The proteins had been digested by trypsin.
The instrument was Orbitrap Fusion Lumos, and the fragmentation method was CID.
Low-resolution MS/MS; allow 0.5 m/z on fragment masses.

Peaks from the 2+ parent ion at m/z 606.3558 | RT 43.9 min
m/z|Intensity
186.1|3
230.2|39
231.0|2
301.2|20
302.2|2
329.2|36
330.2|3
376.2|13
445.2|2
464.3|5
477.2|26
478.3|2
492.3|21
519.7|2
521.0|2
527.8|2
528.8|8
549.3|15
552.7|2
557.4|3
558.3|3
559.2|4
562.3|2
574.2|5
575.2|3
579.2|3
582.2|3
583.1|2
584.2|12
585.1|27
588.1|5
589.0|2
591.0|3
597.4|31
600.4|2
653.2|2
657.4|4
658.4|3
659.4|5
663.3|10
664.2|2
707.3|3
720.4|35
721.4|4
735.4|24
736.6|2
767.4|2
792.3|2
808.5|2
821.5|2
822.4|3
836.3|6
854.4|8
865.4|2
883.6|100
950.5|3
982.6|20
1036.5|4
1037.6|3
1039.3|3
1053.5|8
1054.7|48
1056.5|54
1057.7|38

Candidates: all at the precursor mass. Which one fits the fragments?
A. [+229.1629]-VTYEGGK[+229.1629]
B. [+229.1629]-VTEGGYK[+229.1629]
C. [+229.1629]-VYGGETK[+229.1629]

The answer is [+229.1629]-VYGGETK[+229.1629], option C. Matching the b and y ions to the spectrum gives 4 for A, 6 for B and 10 for C.

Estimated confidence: strong, 95%
Interpreted peaks:
301.2	a1
329.2	b1
376.2	y1
464.3	a2
477.2	y2
478.3	y2 M+1
492.3	b2
549.3	b3
597.4	precursor-H2O^2
663.3	y4
664.2	y4 M+1
720.4	y5
721.4	y5 M+1
735.4	b5
836.3	b6
883.6	y6